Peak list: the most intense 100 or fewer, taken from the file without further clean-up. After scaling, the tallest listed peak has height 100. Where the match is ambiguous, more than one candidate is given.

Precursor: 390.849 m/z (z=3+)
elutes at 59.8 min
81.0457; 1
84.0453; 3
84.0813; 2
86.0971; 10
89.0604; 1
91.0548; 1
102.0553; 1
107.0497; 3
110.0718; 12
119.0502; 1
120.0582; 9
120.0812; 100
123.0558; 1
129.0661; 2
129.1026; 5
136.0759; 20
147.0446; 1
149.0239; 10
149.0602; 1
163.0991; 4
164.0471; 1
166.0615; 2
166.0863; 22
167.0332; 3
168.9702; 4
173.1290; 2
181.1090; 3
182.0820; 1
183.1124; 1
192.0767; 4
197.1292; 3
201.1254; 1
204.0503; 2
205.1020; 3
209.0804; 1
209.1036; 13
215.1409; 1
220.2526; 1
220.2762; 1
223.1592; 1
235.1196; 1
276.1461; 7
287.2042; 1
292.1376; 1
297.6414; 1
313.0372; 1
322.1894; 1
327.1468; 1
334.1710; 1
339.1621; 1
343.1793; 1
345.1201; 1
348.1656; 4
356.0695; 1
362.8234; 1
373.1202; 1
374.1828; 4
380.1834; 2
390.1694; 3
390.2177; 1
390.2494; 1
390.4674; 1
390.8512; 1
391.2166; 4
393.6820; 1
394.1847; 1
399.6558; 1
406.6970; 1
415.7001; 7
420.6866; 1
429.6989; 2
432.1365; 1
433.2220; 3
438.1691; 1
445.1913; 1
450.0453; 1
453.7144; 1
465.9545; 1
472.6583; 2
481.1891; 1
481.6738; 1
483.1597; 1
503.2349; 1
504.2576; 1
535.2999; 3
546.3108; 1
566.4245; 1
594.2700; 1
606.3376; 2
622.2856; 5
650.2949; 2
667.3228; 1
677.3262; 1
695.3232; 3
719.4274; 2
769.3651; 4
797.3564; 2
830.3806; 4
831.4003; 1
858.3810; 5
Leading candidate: AHNDRTYFF
Assignment confidence: 99%
Close rivals: none
Mods: none
Chemical formula: C54H71N15O15
Intensity explained: 57%
Bond coverage: 6 of 8
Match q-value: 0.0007
Protein match: Matrix metalloproteinase-17 (MMP17, Q9ULZ9)
Residues: 438-446
Organism: Homo sapiens
Neutral mass: 1169.525 Da
Order not shown by the fragments: A1-H2, N3-D4
Fragment ions: 120.08 (immonium F), 166.09 (y1), 136.08 (immonium Y), 209.10 (b2), 110.07 (immonium H), 415.70 (y6-H2O++), 858.38 (b7), 348.17 (b6++), 830.38 (y6-H2O), 181.11 (a2), 695.32 (b6), 429.70 (b7++), 390.85 (parent+++), 594.27 (b5), 420.69 (b7-H2O++), 297.64 (b5++), 438.17 (b4), 503.23 (b8++), 339.16 (b6-H2O++)

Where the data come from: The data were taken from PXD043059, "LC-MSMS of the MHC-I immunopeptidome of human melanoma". Organism(s): Homo sapiens. Experimental condition: extract: MHC class I immunoprecipitated peptides. Protease treatment was omitted before the peptides were measured. Acquired on orbitrap.